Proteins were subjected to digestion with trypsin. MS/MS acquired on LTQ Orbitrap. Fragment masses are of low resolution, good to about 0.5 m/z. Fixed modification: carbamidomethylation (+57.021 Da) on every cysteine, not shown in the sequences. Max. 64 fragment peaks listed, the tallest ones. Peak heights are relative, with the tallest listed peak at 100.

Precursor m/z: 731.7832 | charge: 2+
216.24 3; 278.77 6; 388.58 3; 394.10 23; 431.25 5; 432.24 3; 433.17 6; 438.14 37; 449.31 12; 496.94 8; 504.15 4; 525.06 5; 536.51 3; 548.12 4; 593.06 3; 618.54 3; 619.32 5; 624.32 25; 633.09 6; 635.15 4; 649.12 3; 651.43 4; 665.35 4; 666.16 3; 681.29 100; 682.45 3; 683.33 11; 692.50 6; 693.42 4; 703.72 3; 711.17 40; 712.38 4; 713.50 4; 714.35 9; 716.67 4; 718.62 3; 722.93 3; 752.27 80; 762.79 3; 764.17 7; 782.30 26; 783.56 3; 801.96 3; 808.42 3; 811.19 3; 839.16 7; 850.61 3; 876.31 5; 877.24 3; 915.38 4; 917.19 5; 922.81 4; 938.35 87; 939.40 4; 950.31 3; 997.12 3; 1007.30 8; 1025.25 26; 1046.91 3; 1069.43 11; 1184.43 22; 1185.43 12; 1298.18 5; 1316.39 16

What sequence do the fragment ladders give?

With m/z 731.7832 and charge 2+, the precursor has a neutral mass of 1461.552 Da.

y ions in order from the C-terminus, measured from water plus a proton (19.018):
y? 438.14: +419.12 = an open gap
y? 624.32: +186.18 = W
y? 681.29: +56.97 = G
y? 752.27: +70.98 = A
y? 938.35: +186.08 = W
y? 1069.43: +131.08 = M
y? 1184.43: +115.00 = D
Intact peptide (MH+) less the final y ion: 278.13 = a gap that may be D + Y, or F + M, or M + M(+15.99) (this step gives no order)

Beginning at a proton (1.007), read the b ions from the N-terminus:
b? 394.10: +393.09 = an open gap
b? 525.06: +130.96 = M
b? 711.17: +186.11 = W
b? 782.30: +71.13 = A
b? 839.16: +56.86 = G
b? 1025.25: +186.09 = W
b? 1316.39: +291.14 = a gap that may be C(+57.02) + M, or K/Q + Y (this step gives no order)
Gap between the last b ion and the whole peptide (MH+, less water): 128.16 = K/Q

That gives (278.13 Da)DMWAGW(291.14 Da)(K/Q); these steps do not settle the rest.

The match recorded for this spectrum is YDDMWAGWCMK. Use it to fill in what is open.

278.13 = YD (calculated 278.090)
291.14 = C(cam)M (calculated 291.071)
The whole peptide comes to 1461.552 Da, against 1461.552 measured.

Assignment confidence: 99%
Fragment annotation:
438.14,y3
624.32,y4
681.29,y5
752.27,y6
938.35,y7
1069.43,y8
1184.43,y9
394.10,b3
525.06,b4
711.17,b5
782.30,b6
839.16,b7
1025.25,b8
1316.39,b10
764.17,b6-H2O
1007.30,b8-H2O
722.93,precursor-H2O 2+
682.45,y5 M+1
939.40,y7 M+1